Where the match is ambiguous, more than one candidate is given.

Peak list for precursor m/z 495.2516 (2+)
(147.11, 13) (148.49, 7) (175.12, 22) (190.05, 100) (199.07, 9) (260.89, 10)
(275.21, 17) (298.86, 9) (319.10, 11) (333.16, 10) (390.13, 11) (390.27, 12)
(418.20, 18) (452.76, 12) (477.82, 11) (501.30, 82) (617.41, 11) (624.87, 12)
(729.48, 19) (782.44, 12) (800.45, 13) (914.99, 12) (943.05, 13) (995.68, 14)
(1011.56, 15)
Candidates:
  [+42.0106]-M[+15.9949]EAVPEKK (0.99)
Modifications: acetylation on the N-terminus and oxidation on M1 | Calculated mass: 988.4899 Da | Precursor mass error: -1.3 ppm | Cleavages seen: 6 of 7 | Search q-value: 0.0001 | Protein: Large ribosomal subunit protein uL30 (Rpl7, P14148) | Protein positions: 1-8 | Precursor neutral mass: 988.489 Da | Stretches of unproven order: P5-E6
Peak annotations: 147.11 = y1 | 275.21 = y2 | 501.30 = y4 | 800.45 = y7 | 190.05 = b1 | 319.10 = b2 | 390.13 = b3 | 782.44 = y7-H2O

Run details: The sample material stems from Mus musculus. The proteins were cleaved with trypsin. Data acquired on Q Exactive HF. The software merged each recognised isotope cluster into one peak at charge 1.